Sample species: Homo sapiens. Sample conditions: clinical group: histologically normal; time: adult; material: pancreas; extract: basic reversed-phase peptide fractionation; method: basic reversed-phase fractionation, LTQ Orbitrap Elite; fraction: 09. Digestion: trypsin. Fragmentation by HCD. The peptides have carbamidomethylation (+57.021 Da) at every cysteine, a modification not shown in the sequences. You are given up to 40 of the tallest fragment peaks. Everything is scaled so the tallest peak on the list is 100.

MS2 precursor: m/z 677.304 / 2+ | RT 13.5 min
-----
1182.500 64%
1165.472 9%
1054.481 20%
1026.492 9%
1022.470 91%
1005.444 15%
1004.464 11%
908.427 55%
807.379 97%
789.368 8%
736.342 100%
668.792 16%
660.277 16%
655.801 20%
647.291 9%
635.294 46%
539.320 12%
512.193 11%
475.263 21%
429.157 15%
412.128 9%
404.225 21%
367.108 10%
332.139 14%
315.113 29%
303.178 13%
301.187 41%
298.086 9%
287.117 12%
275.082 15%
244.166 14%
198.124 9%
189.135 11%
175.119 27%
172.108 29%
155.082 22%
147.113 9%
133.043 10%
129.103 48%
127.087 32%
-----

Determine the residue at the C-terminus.
R = arginine.

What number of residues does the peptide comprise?
The peptide is 11 residues long.

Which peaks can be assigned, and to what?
{"133.04": "Imm-C(cam)", "172.11": "b1", "175.12": "y1", "275.08": "internal CN", "303.18": "y2", "315.11": "b2-NH3", "332.14": "b2", "404.23": "y3", "429.16": "b3-NH3", "475.26": "y4", "635.29": "y5", "668.79": "parent-NH3²⁺", "736.34": "y6", "789.37": "y7-H2O", "807.38": "y7", "908.43": "y8", "1004.46": "y9-H2O", "1005.44": "y9-NH3", "1022.47": "y9", "1165.47": "y10-NH3", "1182.50": "y10"}

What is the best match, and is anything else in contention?
(+43.01)-KCNTATCATQR
Match probability: 99%

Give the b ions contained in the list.
b1 and b2.

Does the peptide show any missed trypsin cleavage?
1, C-terminal to K1.

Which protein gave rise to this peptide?
Islet amyloid polypeptide (IAPP, P10997), residues 34 to 44.

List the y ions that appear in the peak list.
y1, y2, y3, y4, y5, y6, y7, y8, y9 and y10.